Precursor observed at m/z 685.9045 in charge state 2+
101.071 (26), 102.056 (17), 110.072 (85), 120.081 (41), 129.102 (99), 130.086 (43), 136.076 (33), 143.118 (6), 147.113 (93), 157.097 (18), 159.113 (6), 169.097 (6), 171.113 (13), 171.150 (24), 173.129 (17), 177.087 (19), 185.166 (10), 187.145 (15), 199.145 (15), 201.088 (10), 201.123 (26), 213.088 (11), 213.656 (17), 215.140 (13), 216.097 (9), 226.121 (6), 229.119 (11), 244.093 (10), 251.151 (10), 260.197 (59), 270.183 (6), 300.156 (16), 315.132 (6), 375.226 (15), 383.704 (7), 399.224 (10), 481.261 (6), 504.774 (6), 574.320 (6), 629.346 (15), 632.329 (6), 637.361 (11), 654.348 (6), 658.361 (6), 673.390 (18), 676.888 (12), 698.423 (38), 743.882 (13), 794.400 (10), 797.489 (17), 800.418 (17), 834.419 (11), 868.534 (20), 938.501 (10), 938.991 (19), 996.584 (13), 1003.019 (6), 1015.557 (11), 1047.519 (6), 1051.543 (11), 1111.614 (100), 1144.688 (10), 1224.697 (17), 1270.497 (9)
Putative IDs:
1) LSRILDVAQDLK, 0.99
Modified residues: none
Chemical formula: C60H107N17O19
Mass error: +1.1 ppm
Intensity explained: 49%
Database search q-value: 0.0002
Protein match: CCR4-NOT transcription complex subunit 1 (Cnot1, Q6ZQ08)
Residues: 557-568
Measured neutral mass: 1369.794 Da
Order not shown by the fragments: L1-S2, R3-D6
Peak identities:
101.071 26 immonium Q
102.056 17 n/a
110.072 85 n/a
120.081 41 n/a
129.102 99 y1-18
130.086 43 y1-17
136.076 33 n/a
143.118 6 n/a
147.113 93 y1
157.097 18 n/a
159.113 6 n/a
169.097 6 n/a
171.113 13 n/a
171.150 24 n/a
173.129 17 a2
177.087 19 n/a
185.166 10 n/a
187.145 15 n/a
199.145 15 n/a
201.088 10 n/a
201.123 26 b2
213.088 11 n/a
213.656 17 n/a
215.140 13 n/a
216.097 9 n/a
226.121 6 n/a
229.119 11 n/a
244.093 10 n/a
251.151 10 n/a
260.197 59 y2
270.183 6 n/a
300.156 16 n/a
315.132 6 internal-AQD
375.226 15 y3
383.704 7 n/a
399.224 10 internal-LDVA
481.261 6 n/a
504.774 6 n/a
574.320 6 y5
629.346 15 n/a
632.329 6 n/a
637.361 11 n/a
654.348 6 n/a
658.361 6 n/a
673.390 18 y6
676.888 12 n/a
698.423 38 b6
743.882 13 n/a
794.400 10 n/a
797.489 17 b7
800.418 17 n/a
834.419 11 n/a
868.534 20 b8
938.501 10 n/a
938.991 19 n/a
996.584 13 b9
1003.019 6 n/a
1015.557 11 n/a
1047.519 6 n/a
1051.543 11 n/a
1111.614 100 b10
1144.688 10 n/a
1224.697 17 b11
1270.497 9 n/a

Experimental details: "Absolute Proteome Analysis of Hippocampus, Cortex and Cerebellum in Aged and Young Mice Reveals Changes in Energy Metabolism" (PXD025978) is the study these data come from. Origin (species): Mus musculus. Sample conditions: strain: C57BL/10J; extract: SDS lysate, MED FASP LysC and trypsin digest. Cleavage enzyme: trypsin. The spectra come from Q Exactive HF, and fragmentation was by HCD.